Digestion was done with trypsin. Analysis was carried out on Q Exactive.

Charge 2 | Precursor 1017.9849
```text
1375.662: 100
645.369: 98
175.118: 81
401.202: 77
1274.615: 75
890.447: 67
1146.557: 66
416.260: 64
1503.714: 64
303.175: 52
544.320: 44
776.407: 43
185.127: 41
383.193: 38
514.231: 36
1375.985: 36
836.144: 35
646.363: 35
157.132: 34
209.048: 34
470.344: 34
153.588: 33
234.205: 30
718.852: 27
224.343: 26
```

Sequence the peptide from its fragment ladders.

A neutral mass of 2033.955 Da follows from the precursor at m/z 1017.9849 with charge 2+.

y series, C-terminal residue first, counted from water plus a proton (19.018):
y1 175.118: +156.100 = R
y2 303.175: +128.057 = Q
y3 416.260: +113.085 = L/I
y4 544.320: +128.060 = Q
y5 645.369: +101.049 = T
y6 776.407: +131.038 = M
y7 890.447: +114.040 = N
y9 1146.557: +256.110 = maybe Q + Q
y10 1274.615: +128.058 = Q
y11 1375.662: +101.047 = T
y12 1503.714: +128.052 = Q
Between the last y ion and the whole peptide (MH+): 531.25 = a gap of unknown composition

b series read N-terminus first; origin at a proton (1.007):
b2 185.127: +184.120 = a gap that could be A + L/I
b4 401.202: +216.075 = a gap that could be D + T, or E + S

Joining the ladders at b 401.202 and y 1503.714: 131.05 = M

Partial sequence: [184.120 Da][216.075 Da]MQTQ[256.110 Da]NMTQLQR. Leu and Ile weigh the same, so both are written L.

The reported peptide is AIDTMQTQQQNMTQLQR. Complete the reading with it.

184.120 = AI (calculated 184.121)
216.075 = DT (calculated 216.075)
256.110 = QQ (calculated 256.117)
Calculated mass 2033.962 Da; observed 2033.955 Da.

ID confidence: high
Annotated peaks: y(1) = 175.12 | y(2) = 303.18 | y(3) = 416.26 | y(4) = 544.32 | y(5) = 645.37 | y(6) = 776.41 | y(7) = 890.45 | y(9) = 1146.56 | y(10) = 1274.62 | y(11) = 1375.66 | y(12) = 1503.71 | b(2) = 185.13 | b(4) = 401.20 | b(4)-H2O = 383.19 | b(5)-H2O = 514.23 | a(2) = 157.13